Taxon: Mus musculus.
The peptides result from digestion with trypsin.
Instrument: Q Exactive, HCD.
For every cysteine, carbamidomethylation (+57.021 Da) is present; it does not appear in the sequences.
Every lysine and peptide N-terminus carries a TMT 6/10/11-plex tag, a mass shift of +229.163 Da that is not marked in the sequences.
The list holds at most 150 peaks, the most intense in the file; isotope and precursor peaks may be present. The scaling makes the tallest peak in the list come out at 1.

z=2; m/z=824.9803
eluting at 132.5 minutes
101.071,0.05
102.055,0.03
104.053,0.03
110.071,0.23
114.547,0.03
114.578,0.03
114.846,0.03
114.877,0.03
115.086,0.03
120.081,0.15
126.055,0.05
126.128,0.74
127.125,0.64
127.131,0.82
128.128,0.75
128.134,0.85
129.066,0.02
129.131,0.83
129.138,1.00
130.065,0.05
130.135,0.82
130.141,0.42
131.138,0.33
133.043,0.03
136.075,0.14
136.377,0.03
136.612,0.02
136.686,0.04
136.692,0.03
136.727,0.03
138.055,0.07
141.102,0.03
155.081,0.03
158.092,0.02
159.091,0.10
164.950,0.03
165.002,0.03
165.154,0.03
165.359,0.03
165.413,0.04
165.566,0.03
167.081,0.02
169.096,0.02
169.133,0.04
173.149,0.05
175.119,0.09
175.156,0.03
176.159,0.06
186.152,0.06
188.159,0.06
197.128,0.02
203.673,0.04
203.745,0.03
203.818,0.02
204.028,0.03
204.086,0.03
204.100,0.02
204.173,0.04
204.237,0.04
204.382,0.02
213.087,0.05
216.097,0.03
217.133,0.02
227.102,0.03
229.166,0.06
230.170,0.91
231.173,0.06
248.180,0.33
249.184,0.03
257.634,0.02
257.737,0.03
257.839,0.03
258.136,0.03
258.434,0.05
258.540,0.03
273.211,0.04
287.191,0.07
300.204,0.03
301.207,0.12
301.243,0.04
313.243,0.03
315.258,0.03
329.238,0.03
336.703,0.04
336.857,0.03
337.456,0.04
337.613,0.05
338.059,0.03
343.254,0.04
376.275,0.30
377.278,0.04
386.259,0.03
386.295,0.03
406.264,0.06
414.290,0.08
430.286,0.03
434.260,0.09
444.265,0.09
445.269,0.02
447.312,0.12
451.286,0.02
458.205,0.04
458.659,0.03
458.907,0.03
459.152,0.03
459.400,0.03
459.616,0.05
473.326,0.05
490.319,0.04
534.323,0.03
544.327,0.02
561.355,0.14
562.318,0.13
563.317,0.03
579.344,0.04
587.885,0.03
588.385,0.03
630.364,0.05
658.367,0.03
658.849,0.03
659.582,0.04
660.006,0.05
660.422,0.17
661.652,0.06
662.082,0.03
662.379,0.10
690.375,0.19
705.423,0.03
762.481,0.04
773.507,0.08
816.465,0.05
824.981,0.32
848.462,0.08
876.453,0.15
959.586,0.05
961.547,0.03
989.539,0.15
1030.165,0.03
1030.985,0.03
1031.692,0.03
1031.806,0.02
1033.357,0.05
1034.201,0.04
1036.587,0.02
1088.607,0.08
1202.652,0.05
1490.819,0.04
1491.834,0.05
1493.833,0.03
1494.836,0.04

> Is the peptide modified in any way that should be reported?
No modifications to list.

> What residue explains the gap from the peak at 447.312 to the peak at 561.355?
The spacing comes out at 114.043. That corresponds to asparagine (N), residue mass 114.043.

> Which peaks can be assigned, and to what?
376.275 (y1), 447.312 (y2), 561.355 (y3), 660.422 (y4), 773.507 (y5), 959.586 (y6), 544.327 (y7 2+), 287.191 (b1), 434.260 (b2), 562.318 (b3), 690.375 (b4), 876.453 (b5), 989.539 (b6), 1088.607 (b7), 1202.652 (b8), 430.286 (y2-NH3), 406.264 (a2), 534.323 (a3), 662.379 (a4), 848.462 (a5), 961.547 (a6), 816.465 (p-NH3 2+), 824.981 (p 2+), 101.071 (Imm-Q), 120.081 (Imm-F), 159.091 (Imm-W), 230.170 (cleaved tag), 126.128 (reporter ion), 127.125 (reporter ion), 127.131 (reporter ion), 128.128 (reporter ion), 128.134 (reporter ion), 129.131 (reporter ion), 129.138 (reporter ion), 130.135 (reporter ion), 130.141 (reporter ion), 131.138 (reporter ion), 231.173 (cleaved tag isotope), 377.278 (y1 isotope), 563.317 (b3 isotope)

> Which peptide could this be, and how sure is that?
- GFQQWLVNAK | firm

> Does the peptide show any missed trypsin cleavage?
None.

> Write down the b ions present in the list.
b1, b2, b3, b4, b5, b6, b7 and b8.

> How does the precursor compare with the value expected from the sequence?
-2.6 ppm, based on a calculated m/z of 824.9824.

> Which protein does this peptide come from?
Nesprin-1 (Syne1, Q6ZWR6), residues 3073 to 3082.